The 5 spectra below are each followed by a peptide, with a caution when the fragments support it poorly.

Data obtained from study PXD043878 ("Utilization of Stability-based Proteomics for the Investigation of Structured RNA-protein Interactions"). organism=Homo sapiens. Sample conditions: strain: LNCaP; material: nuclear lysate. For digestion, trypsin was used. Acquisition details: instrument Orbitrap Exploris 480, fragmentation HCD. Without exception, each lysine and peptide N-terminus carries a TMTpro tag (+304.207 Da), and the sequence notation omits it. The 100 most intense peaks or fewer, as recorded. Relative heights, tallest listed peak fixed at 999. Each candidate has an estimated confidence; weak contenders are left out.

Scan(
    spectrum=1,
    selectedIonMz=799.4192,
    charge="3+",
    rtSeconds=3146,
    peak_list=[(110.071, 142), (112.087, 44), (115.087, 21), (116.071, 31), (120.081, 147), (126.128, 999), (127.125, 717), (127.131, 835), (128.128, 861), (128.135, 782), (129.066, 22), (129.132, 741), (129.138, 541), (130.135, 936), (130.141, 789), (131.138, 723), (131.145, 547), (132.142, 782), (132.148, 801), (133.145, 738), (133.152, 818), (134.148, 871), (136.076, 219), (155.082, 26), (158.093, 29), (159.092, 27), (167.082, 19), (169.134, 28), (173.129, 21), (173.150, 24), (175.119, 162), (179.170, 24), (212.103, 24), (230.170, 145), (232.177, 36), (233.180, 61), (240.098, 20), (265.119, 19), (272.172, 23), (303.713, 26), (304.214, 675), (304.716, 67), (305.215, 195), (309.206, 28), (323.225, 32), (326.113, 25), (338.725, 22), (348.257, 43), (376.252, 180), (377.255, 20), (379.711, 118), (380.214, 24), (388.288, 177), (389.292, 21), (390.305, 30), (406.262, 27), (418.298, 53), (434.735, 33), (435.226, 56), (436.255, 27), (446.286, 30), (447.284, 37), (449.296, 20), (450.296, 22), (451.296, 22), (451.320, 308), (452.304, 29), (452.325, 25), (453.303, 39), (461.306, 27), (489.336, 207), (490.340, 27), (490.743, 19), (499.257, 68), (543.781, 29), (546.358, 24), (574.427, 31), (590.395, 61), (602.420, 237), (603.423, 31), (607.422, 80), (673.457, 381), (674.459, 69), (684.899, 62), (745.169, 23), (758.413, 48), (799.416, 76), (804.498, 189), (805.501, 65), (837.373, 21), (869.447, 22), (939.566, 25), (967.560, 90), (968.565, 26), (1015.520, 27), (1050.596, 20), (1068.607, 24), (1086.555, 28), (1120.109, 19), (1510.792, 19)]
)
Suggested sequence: ALLAMYTNQAEQC[Trioxidation]RK
Confidence: probable
Peaks accounted for:
ion	m/z
immonium R-NH3	112.087
reporter	126.128
reporter	127.125
reporter	127.131
reporter	128.128
reporter	128.135
reporter	129.132
reporter	129.138
reporter	130.135
reporter	130.141
reporter	131.138
reporter	131.145
reporter	132.142
reporter	132.148
reporter	133.145
reporter	133.152
reporter	134.148
immonium Y	136.076
int. YT	265.119
y2^2	304.214
y2^2 isotope	304.716
whole tag	305.215
a1	348.257
b1	376.252
b1 isotope	377.255
y3^2	379.711
y3^2 isotope	380.214
y4-NH3^2	435.226
y1	451.320
y1 isotope	452.325
b2	489.336
b2 isotope	490.340
y5-H2O^2	499.257
y6^2	543.781
a3	574.427
y2-NH3	590.395
b3	602.420
b3 isotope	603.423
y2	607.422
b4	673.457
b4 isotope	674.459
y3	758.413
b5	804.498
b5 isotope	805.501
y4-NH3	869.447
a6	939.566
b6	967.560
b6 isotope	968.565
y5	1015.520
b7-H2O	1050.596
b7	1068.607
y6	1086.555
b11	1510.792

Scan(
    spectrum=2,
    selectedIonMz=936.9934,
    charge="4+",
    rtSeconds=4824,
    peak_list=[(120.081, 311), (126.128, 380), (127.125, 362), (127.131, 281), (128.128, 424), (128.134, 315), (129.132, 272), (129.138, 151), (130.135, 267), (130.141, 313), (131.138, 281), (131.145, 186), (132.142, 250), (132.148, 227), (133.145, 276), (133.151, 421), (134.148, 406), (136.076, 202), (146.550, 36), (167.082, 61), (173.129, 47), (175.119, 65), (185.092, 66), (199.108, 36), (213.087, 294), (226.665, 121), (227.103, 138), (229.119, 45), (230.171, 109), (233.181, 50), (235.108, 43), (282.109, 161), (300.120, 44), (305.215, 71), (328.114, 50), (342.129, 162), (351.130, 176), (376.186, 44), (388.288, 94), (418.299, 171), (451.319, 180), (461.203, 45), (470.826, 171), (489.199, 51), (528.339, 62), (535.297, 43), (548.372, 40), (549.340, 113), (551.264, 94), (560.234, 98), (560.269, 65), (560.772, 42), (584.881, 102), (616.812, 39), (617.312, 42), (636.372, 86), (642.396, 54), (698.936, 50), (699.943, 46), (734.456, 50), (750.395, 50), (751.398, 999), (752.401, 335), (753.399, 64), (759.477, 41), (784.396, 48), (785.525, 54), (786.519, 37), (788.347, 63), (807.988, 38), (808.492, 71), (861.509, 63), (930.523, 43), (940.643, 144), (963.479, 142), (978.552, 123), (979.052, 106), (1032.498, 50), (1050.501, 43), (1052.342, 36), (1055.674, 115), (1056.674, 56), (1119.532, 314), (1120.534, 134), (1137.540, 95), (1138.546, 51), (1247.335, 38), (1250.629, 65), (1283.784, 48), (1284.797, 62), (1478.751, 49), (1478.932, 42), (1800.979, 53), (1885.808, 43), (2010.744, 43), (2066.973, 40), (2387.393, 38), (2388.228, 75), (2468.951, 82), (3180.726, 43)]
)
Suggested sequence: LMSDPDSSIIDFYPEDFAIDLN[Deamidated]GKK picked at isotope +1
Confidence: probable
Peaks accounted for:
ion	m/z
immonium F	120.081
reporter	126.128
reporter	127.125
reporter	127.131
reporter	128.128
reporter	128.134
reporter	129.132
reporter	129.138
reporter	130.135
reporter	130.141
reporter	131.138
reporter	131.145
reporter	132.142
reporter	132.148
reporter	133.145
reporter	133.151
reporter	134.148
immonium Y	136.076
int. DP-CO	185.092
int. PE-CO	199.108
int. DP	213.087
int. PE	227.103
int. ID	229.119
int. SDP-H2O	282.109
int. SDP	300.120
whole tag	305.215
int. DPD	328.114
int. PED	342.129
int. IDF	376.186
b1	418.299
y1	451.319
y3^2	470.826
int. PEDF	489.199
y4^2	528.339
b2	549.340
int. PEDFA	560.234
y5^2	584.881
b3	636.372
y6^2	642.396
y7^2	698.936
y8^2	734.456
b4	751.398
b4 isotope	752.401
b4 2nd isotope	753.399
y9^2	807.988
y9^2 isotope	808.492
y3	940.643
b6	963.479
y12^2	978.552
y12^2 isotope	979.052
b7-H2O	1032.498
b7	1050.501
y4	1055.674
y4 isotope	1056.674
b8-H2O	1119.532
b8-H2O isotope	1120.534
b8	1137.540
b8 isotope	1138.546
b9	1250.629
y6	1283.784
y6 isotope	1284.797
b11	1478.751

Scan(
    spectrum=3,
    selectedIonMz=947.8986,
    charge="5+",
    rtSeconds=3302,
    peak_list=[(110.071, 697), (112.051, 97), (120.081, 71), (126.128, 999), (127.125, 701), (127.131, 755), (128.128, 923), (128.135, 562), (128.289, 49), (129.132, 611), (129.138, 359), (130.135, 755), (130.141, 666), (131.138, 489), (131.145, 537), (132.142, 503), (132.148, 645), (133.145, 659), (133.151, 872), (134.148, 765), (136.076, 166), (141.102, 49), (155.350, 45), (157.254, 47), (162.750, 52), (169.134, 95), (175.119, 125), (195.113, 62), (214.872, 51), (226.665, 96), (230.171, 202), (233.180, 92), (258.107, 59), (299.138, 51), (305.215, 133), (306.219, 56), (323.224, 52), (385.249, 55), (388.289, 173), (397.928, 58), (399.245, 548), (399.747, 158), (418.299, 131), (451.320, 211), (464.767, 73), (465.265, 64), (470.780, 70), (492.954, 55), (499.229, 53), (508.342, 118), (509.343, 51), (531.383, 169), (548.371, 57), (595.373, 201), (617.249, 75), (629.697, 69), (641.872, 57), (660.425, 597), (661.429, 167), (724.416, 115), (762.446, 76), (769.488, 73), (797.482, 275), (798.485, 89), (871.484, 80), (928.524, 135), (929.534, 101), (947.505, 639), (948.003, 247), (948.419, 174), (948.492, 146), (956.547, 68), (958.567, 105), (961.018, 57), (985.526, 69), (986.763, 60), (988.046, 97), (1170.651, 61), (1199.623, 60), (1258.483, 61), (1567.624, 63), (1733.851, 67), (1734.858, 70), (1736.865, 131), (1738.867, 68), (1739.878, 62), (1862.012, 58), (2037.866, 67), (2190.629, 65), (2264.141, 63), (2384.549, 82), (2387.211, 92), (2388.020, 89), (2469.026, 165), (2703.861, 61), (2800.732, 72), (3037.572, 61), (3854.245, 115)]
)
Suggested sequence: ILEHMPVSNQKPDTDEAEDPEKM[Oxidation]LANFESGK picked at isotope +3
Confidence: favoured
Not ruled out: ILEHMPVSN[Deamidated]QKPDTDEAEDPEKM[Oxidation]LANFESGK picked at isotope +2, outside chance
Deamidation and a 13C precursor both add about 1 Da.
Peaks accounted for (best match):
ion	m/z
immonium H	110.071
immonium F	120.081
reporter	126.128
reporter	127.125
reporter	127.131
reporter	128.128
reporter	128.135
reporter	129.132
reporter	129.138
reporter	130.135
reporter	130.141
reporter	131.138
reporter	131.145
reporter	132.142
reporter	132.148
reporter	133.145
reporter	133.151
reporter	134.148
whole tag	305.215
whole tag isotope	306.219
b4^2	399.245
b4^2 isotope	399.747
b1	418.299
y1	451.320
b5^2	464.767
b5^2 isotope	465.265
y2	508.342
y2 isotope	509.343
b2	531.383
y3	595.373
b3	660.425
b3 isotope	661.429
y4	724.416
int. SNQK	762.446
a4	769.488
b4	797.482
b4 isotope	798.485
y5	871.484
b5	928.524
b5 isotope	929.534
int. PVSNQK	958.567
y6	985.526
y12^2	988.046

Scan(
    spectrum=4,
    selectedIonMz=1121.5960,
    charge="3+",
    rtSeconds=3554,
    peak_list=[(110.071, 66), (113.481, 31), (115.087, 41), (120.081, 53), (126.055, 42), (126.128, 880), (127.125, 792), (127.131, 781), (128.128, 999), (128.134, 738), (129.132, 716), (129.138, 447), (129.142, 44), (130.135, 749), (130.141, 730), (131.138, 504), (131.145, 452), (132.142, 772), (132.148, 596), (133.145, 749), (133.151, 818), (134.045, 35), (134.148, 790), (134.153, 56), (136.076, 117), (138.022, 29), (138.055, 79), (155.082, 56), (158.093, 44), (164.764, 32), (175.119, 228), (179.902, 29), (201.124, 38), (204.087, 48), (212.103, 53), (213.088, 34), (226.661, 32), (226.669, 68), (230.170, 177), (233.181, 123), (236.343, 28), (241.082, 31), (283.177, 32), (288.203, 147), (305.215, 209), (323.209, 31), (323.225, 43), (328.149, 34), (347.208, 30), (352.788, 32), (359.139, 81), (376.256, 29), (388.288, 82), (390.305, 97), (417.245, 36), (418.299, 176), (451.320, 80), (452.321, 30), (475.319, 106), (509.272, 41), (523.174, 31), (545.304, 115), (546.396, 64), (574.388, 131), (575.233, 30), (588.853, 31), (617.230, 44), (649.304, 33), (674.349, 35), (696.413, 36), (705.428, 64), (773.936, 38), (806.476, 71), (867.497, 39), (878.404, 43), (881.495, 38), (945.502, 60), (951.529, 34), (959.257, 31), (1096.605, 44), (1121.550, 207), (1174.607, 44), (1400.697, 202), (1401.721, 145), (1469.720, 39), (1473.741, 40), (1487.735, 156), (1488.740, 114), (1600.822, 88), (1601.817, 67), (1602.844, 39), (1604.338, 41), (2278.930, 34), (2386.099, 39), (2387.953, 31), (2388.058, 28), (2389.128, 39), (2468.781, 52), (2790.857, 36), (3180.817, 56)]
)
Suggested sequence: LGVMTYSDTGKLSPETQSAIEQEIR picked at isotope +1
Confidence: secure
Peaks accounted for:
ion	m/z
reporter	126.128
reporter	127.125
reporter	127.131
reporter	128.128
reporter	128.134
reporter	129.132
reporter	129.138
reporter	129.142
reporter	130.135
reporter	130.141
reporter	131.138
reporter	131.145
reporter	132.142
reporter	132.148
reporter	133.145
reporter	133.151
reporter	134.148
reporter	134.153
immonium Y	136.076
y1-NH3	158.093
y1	175.119
int. LS	201.124
y2	288.203
whole tag	305.215
int. PET	328.149
a1	390.305
y3	417.245
b1	418.299
b2	475.319
y4	545.304
a3	546.396
b3	574.388
y5	674.349
b4	705.428
b5	806.476
b11^2	881.495
y8	945.502
b6-H2O	951.529
y10	1174.607
y12	1400.697
y13-H2O	1469.720
y13	1487.735
y13 isotope	1488.740
y14	1600.822
y14 isotope	1601.817

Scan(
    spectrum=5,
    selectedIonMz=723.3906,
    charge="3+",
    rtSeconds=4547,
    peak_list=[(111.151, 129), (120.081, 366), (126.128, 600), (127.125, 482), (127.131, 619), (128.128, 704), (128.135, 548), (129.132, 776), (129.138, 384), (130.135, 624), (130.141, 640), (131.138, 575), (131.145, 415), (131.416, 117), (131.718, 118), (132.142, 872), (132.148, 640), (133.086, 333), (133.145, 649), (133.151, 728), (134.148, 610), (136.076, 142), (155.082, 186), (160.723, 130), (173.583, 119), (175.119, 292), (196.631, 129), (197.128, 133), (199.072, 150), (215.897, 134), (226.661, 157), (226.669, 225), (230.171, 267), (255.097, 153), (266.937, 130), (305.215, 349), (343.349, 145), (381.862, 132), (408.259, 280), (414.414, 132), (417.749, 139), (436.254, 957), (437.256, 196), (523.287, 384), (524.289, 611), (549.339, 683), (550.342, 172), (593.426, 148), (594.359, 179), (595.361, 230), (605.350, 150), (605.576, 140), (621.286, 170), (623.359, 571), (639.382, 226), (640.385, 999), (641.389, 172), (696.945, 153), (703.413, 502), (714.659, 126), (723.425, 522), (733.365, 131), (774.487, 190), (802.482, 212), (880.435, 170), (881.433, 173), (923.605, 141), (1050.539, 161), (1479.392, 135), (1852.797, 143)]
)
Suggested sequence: MIPGVVDTGLFINMAER picked at isotope +1
Confidence: secure
Peaks accounted for:
ion	m/z
immonium F	120.081
reporter	126.128
reporter	127.125
reporter	127.131
reporter	128.128
reporter	128.135
reporter	129.132
reporter	129.138
reporter	130.135
reporter	130.141
reporter	131.138
reporter	131.145
reporter	132.142
reporter	132.148
reporter	133.145
reporter	133.151
reporter	134.148
y1	175.119
whole tag	305.215
a1	408.259
b1	436.254
b1 isotope	437.256
b2	549.339
b2 isotope	550.342
b4	703.413
y6	733.365
a5	774.487
b5	802.482
y7	880.435
y7 isotope	881.433
y9	1050.539